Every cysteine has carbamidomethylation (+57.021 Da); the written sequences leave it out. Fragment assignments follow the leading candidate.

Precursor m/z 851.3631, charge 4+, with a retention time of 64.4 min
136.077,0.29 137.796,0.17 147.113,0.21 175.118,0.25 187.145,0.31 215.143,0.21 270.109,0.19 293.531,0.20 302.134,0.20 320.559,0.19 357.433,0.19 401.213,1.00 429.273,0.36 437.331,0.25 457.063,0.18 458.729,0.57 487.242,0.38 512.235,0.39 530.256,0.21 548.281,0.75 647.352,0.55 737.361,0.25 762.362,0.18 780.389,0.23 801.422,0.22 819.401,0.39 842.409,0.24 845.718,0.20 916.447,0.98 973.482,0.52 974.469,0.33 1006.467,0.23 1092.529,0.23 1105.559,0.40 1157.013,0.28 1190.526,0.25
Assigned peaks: y(1) +R at 175.118 | y(3) +PE at 401.213 | y(4) +F at 548.281 | y(5) +V at 647.352 | y(7) +GD at 819.401 | y(8) +P at 916.447 | y(8)++ at 458.729 | y(9) +G at 973.482 | y(9)++ at 487.242 | y(11) +GC at 1190.526 | b(5) at 530.256 | b(5)-H2O at 512.235 | int. PGD at 270.109 | int. TEA at 302.134 | imm. Y at 136.077
Peptide candidates:
#1 LDTEAPYCGPSSYNQGQESGAGCGPGDVFPER, probability 90%
PTMs: only the fixed ones | Molecular formula: C142H208N40O54S2 | Precursor mass error: +0.9 ppm | Intensity explained: 58% | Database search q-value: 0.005 | Observed mass: 3401.423 Da

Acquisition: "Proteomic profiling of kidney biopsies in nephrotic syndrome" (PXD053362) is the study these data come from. The sample under study is from Homo sapiens. Kidney biopsies from children and adults with idiopathic nephrotic syndrome, classified as minimal change disease or focal segmental glomerulosclerosis across three age groups, were laser-microdissected into glomeruli and tubulointerstitium and analysed by label-free proteomics. The aim was to find proteomic patterns related to histological pattern and age. The proteins underwent trypsin digestion. Fragmentation: HCD; instrument: Orbitrap Exploris 480.